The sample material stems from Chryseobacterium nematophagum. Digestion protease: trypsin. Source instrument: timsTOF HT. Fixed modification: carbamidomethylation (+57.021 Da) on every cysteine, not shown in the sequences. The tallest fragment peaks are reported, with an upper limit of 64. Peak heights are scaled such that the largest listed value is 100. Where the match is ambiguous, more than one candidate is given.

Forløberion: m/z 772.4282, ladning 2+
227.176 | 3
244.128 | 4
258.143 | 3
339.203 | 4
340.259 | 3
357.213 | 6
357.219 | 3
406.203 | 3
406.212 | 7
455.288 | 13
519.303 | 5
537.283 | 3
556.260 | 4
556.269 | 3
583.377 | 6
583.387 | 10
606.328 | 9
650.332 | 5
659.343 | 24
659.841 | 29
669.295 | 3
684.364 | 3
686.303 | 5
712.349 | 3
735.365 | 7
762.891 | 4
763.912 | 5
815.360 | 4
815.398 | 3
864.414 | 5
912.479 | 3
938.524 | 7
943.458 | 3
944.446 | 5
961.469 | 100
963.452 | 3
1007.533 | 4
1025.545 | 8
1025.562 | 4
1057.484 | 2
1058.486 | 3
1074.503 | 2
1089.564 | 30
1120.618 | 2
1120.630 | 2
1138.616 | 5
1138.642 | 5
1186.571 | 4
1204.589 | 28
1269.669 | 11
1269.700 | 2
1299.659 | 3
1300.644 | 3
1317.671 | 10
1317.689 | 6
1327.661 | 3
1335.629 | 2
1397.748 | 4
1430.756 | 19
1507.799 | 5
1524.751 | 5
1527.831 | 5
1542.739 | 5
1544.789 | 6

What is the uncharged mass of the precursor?
1542.842 Da, obtained as 2 × (m/z − 1.00728).

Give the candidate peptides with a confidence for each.
1. LILDKPEESLMQK - 0.99

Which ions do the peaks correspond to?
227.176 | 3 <b2+>
244.128 | 4 <int DK>
258.143 | 3 <y2-NH3+>
339.203 | 4 <unassigned>
340.259 | 3 <b3+>
357.213 | 6 <int LDK>
357.219 | 3 <unassigned>
406.203 | 3 <unassigned>
406.212 | 7 <y3+>
455.288 | 13 <b4+>
519.303 | 5 <y4+>
537.283 | 3 <unassigned>
556.260 | 4 <int PEESL>
556.269 | 3 <unassigned>
583.377 | 6 <b5+>
583.387 | 10 <unassigned>
606.328 | 9 <y5+>
650.332 | 5 <y11-H2O++>
659.343 | 24 <y11++>
659.841 | 29 <y11++ 13C>
669.295 | 3 <unassigned>
684.364 | 3 <unassigned>
686.303 | 5 <unassigned>
712.349 | 3 <unassigned>
735.365 | 7 <y6+>
762.891 | 4 <unassigned>
763.912 | 5 <prec-NH3++>
815.360 | 4 <unassigned>
815.398 | 3 <unassigned>
864.414 | 5 <y7+>
912.479 | 3 <unassigned>
938.524 | 7 <b8+>
943.458 | 3 <y8-H2O+>
944.446 | 5 <y8-NH3+>
961.469 | 100 <y8+>
963.452 | 3 <unassigned>
1007.533 | 4 <b9-H2O+>
1025.545 | 8 <b9+>
1025.562 | 4 <unassigned>
1057.484 | 2 <unassigned>
1058.486 | 3 <unassigned>
1074.503 | 2 <unassigned>
1089.564 | 30 <y9+>
1120.618 | 2 <unassigned>
1120.630 | 2 <b10-H2O+>
1138.616 | 5 <unassigned>
1138.642 | 5 <b10+>
1186.571 | 4 <y10-H2O+>
1204.589 | 28 <y10+>
1269.669 | 11 <b11+>
1269.700 | 2 <unassigned>
1299.659 | 3 <y11-H2O+>
1300.644 | 3 <y11-NH3+>
1317.671 | 10 <y11+>
1317.689 | 6 <unassigned>
1327.661 | 3 <unassigned>
1335.629 | 2 <unassigned>
1397.748 | 4 <b12+>
1430.756 | 19 <y12+>
1507.799 | 5 <unassigned>
1524.751 | 5 <unassigned>
1527.831 | 5 <unassigned>
1542.739 | 5 <unassigned>
1544.789 | 6 <unassigned>

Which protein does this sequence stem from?
Uncharacterized protein (D1631_02935, A0A3M7TC01), residues 22 to 34; the same sequence is also encoded elsewhere (other genes: 1).

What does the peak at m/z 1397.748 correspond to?
The ion b12+ accounts for m/z 1397.748: the first 12 residues (LILDKPEESLMQ), charge 1+.

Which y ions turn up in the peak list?
y3, y4, y5, y6, y7, y8, y9, y10, y11 and y12.

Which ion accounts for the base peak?
The ion y8+ gives the peak at m/z 961.469; it corresponds to the last 8 residues (PEESLMQK), charge 1+.